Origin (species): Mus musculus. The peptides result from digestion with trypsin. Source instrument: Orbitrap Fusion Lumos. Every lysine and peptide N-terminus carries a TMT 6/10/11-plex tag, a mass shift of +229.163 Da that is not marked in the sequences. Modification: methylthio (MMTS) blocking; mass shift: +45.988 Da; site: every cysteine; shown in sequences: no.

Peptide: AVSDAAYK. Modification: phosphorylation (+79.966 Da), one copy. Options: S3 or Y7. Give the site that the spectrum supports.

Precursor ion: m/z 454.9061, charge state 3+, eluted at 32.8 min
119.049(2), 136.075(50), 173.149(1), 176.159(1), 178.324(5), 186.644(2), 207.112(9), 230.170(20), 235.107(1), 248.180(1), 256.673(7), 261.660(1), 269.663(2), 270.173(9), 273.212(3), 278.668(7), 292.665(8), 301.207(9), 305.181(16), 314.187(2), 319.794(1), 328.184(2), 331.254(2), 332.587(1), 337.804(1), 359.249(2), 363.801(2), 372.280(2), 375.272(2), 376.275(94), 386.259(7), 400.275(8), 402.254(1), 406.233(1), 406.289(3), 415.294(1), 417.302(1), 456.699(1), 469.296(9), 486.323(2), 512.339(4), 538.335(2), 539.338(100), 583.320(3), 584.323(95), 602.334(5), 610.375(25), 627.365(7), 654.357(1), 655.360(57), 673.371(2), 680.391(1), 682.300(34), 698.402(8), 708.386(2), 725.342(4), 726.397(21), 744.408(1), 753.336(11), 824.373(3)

The site of modification is S3; the peptide is AVS[+79.9663]DAAYK. y2 at 539.338, y3 at 610.375 and b4 at 682.300 will fit S3 but will not fit Y7.

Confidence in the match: confident
Peak annotations: [(539.338, "y2"), (584.323, "b4-H3PO4"), (376.275, "y1"), (655.360, "b5-H3PO4"), (136.075, "immonium Y"), (682.300, "b4"), (610.375, "y3"), (726.397, "b6-H3PO4"), (230.170, "whole tag"), (753.336, "b5"), (301.207, "b1"), (469.296, "b3-H3PO4"), (207.112, "AY-CO internal"), (270.173, "y2(2+)"), (400.275, "b2"), (725.342, "a5"), (273.212, "a1"), (824.373, "b6"), (372.280, "a2"), (359.249, "y1-NH3"), (261.660, "y2-NH3(2+)"), (235.107, "AY internal")]